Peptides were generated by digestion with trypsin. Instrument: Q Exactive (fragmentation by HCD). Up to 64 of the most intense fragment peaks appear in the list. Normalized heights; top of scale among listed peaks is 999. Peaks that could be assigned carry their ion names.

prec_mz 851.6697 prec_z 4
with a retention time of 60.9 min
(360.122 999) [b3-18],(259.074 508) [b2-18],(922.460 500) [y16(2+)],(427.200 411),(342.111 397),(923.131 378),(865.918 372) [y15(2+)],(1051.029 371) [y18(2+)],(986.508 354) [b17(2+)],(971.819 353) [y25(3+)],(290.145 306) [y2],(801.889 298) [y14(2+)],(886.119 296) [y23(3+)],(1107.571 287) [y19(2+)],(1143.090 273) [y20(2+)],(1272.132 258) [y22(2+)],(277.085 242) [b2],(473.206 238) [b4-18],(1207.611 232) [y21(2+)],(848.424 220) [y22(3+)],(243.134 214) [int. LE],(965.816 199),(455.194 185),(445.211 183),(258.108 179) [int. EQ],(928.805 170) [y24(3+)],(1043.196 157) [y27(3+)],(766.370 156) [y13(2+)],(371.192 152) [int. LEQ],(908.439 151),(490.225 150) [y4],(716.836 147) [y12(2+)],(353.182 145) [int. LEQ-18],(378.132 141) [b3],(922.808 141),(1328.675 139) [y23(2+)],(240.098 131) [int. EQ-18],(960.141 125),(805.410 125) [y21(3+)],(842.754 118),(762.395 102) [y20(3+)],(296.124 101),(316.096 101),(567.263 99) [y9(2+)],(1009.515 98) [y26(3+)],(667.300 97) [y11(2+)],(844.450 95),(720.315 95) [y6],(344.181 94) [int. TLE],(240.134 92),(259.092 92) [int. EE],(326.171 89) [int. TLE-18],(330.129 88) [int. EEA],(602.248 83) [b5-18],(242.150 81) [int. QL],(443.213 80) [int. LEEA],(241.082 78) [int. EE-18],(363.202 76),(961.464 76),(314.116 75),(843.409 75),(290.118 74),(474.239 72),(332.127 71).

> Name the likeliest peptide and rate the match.
EM[+15.9949]TLEQLEEALEKLQAVVAERQETEAEDR (99%)

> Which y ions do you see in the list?
y2, y4, y6, y9, y11, y12, y13, y14, y15, y16, y18, y19, y20, y21, y22, y23, y24, y25, y26 and y27.